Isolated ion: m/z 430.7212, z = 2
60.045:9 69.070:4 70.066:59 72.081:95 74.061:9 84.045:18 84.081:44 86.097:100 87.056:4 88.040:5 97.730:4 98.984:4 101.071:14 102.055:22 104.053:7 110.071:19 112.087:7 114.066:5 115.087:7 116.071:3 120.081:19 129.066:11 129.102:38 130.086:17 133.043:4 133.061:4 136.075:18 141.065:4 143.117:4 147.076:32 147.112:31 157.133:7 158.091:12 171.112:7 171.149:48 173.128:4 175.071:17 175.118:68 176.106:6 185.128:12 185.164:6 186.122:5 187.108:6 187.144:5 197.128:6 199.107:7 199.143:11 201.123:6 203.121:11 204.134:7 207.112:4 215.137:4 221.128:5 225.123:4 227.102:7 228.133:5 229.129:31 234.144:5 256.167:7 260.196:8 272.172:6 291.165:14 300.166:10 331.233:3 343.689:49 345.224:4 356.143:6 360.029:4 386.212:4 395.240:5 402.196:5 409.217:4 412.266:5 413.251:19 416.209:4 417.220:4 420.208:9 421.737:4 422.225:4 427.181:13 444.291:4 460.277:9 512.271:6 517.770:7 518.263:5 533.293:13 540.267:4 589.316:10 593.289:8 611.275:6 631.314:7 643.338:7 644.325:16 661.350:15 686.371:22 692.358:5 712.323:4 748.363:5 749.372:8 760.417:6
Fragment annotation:
* 147.112 = y1 +K
* 260.196 = y2 +L
* 331.233 = y3 +A
* 460.277 = y4 +E
* 589.316 = y5 +E
* 686.371 = y6 +P
* 343.689 = y6^2+
* 175.071 = b2 +SS
* 129.102 = y1-H2O
* 130.086 = y1-NH3
* 60.045 = a1
* 147.076 = a2
* 356.143 = int. PEE
* 427.181 = int. PEEA
* 540.267 = int. PEEAL
* 70.066 = P immonium
* 84.045 = E-H2O immonium
* 84.081 = K-NH3 immonium
* 86.097 = L/I immonium
* 102.055 = E immonium
Possible identities:
1. SSPEEALK (99%)
Modified residues: none
Formula: C36H61N9O15
Calculated mass: 859.4287 Da
Precursor mass error: -1.0 ppm
Cleavages seen: 6 of 7
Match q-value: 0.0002
Organism: Mus musculus
Neutral mass: 859.428 Da
Residues the ladder does not order: none
Likely also present: VVQLEGSK (2+, m/z 430.25): b2 199.143, y2 234.144, y3 291.165, y4 420.208, y5 533.293, y6 661.350, y7 760.417

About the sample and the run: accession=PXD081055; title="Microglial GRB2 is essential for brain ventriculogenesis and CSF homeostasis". Sample: Mus musculus. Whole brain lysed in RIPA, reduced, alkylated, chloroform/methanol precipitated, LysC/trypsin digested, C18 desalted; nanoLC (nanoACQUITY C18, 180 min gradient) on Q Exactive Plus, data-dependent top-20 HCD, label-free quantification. Sample details: material: whole brain; genotype: wild type (Grb2 fl/fl control). Peptides were generated by digestion with trypsin. The instrument was Q Exactive Plus, and the fragmentation method was HCD.